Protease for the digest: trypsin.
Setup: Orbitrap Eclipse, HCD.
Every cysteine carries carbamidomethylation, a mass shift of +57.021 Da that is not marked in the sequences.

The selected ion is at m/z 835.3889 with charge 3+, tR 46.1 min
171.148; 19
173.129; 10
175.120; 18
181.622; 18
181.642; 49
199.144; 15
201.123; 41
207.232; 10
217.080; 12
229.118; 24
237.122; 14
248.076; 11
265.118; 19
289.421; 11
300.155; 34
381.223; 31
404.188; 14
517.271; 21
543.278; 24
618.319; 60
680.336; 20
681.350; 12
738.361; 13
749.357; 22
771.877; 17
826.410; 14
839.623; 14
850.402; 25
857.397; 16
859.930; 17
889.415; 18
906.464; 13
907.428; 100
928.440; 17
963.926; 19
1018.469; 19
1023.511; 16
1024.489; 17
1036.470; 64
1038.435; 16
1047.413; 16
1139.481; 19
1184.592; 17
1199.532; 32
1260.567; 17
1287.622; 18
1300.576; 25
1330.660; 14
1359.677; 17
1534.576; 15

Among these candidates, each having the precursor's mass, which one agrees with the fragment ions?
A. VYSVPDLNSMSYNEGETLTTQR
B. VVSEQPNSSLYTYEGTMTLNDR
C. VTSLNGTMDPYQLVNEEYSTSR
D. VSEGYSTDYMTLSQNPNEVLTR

B fits best.

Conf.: almost certain
Annotated peaks:
| m/z | ion |
|---|---|
| 171.148 | a2+ |
| 173.129 | internal SL-CO |
| 175.120 | y1+ |
| 199.144 | b2+ |
| 201.123 | internal SL |
| 217.080 | internal SE |
| 237.122 | internal YT-CO |
| 265.118 | internal YT |
| 404.188 | y3+ |
| 517.271 | y4+ |
| 543.278 | b5+ |
| 618.319 | y5+ |
| 749.357 | y6+ |
| 850.402 | y7+ |
| 889.415 | y8-H2O+ |
| 907.428 | y8+ |
| 928.440 | b9+ |
| 1018.469 | y9-H2O+ |
| 1023.511 | b10-H2O+ |
| 1024.489 | b10-NH3+ |
| 1036.470 | y9+ |
| 1199.532 | y10+ |
| 1287.622 | b12-H2O+ |
| 1300.576 | y11+ |